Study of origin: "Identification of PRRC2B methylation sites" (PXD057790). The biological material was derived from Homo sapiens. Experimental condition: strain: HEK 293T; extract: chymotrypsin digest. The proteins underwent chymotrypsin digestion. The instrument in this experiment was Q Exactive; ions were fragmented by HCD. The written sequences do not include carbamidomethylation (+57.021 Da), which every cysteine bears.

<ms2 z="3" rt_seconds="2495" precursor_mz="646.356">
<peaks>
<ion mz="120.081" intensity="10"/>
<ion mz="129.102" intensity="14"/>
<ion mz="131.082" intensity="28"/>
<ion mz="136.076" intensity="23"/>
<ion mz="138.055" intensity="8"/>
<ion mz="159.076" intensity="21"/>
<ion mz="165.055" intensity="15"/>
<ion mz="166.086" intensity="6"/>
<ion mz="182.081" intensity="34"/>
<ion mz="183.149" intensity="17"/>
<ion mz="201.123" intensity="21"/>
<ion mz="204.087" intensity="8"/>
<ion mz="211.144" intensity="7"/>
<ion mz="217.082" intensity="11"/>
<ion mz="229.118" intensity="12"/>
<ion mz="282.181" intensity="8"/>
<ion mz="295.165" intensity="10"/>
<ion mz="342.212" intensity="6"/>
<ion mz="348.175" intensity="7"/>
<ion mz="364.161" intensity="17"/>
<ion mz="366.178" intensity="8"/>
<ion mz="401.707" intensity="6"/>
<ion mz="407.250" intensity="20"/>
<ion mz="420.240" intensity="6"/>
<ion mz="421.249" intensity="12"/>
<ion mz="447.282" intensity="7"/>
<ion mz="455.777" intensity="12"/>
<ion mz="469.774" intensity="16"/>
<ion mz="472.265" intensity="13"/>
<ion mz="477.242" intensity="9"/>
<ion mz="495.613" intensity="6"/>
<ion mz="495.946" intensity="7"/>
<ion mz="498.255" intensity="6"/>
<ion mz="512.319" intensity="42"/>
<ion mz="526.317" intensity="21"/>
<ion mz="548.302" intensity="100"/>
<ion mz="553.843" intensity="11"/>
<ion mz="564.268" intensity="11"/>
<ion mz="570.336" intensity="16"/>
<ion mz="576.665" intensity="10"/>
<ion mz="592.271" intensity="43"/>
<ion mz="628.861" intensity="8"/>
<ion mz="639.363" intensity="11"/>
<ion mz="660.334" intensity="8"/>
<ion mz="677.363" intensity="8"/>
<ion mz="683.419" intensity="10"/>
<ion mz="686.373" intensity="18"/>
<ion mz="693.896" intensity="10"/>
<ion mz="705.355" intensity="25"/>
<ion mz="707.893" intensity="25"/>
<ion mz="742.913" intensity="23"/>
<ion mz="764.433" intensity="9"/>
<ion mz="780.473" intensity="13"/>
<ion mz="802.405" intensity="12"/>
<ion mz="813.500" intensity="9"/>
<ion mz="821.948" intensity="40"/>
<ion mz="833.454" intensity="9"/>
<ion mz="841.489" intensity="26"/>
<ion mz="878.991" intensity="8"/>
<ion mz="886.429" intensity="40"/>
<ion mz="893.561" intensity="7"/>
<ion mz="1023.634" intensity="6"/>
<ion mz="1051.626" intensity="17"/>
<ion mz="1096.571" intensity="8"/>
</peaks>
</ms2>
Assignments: 131.082 a2 | 136.076 immonium Y | 159.076 b2 | 182.081 y1 | 295.165 y2 | 364.161 PEH internal | 366.178 HID internal | 421.249 b8(2+) | 469.774 b9(2+) | 477.242 IPEH internal | 526.317 b10(2+) | 592.271 PEHID internal | 639.363 b12(2+) | 660.334 y5 | 705.355 PEHIDI internal | 707.893 b13(2+) | 764.433 b14(2+) | 821.948 b15(2+) | 833.454 y14(2+) | 841.489 b8 | 886.429 y7 | 1023.634 a10 | 1051.626 b10 | 1096.571 y9
Likeliest peptide: SAIGKREVPIPEHIDIY [0.99]
Modifications: none; Chemical formula: C88H141N23O26; Calculated monoisotopic mass: 1936.0418 Da; Intensity explained: 46%; Bonds covered: 10 of 16; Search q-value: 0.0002; Source protein: ATP-binding cassette sub-family F member 2 (ABCF2, Q9UG63); Residues: 129-145; Species: Homo sapiens; Stretches of unproven order: S1-A2, G4-V8, P11-E12